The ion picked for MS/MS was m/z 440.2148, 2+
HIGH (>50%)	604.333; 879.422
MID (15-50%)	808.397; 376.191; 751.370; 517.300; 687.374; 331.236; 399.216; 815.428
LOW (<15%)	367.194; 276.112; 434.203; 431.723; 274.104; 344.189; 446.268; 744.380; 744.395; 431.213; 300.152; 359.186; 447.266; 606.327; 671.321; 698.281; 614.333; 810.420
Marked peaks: 331.236 is y3, 446.268 is y4, 517.300 is y5, 604.333 is y6, 751.370 is y7, 376.191 is y7²⁺, 808.397 is y8, 687.374 is y7-CH4SO, 344.189 is y7-CH4SO²⁺, 744.395 is y8-CH4SO, 431.213 is precursor-H2O²⁺, 274.104 is int SAD
Top candidate: AGM[+15.9949]SADLAK, 99%
PTMs: oxidation on M3
Calculated monoisotopic mass: 878.4168 Da
Precursor mass error: -2.0 ppm
Bonds covered: 6 of 8
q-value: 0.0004
Source protein: Glutathione S-transferase kappa (gstk1.L, A0A1L8FIX2)
Residues: 144-152
Measured neutral mass: 878.415 Da
Order not shown by the fragments: L7-K9

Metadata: Organism of origin: Xenopus laevis. Recorded for this sample: material: chromatin immunoprecipitate from sperm nuclei replicated in egg extract; extract: formaldehyde cross-linked chromatin immunoprecipitation, in-gel tryptic digest. For digestion, trypsin was used. Note that the instrument was TripleTOF 4600.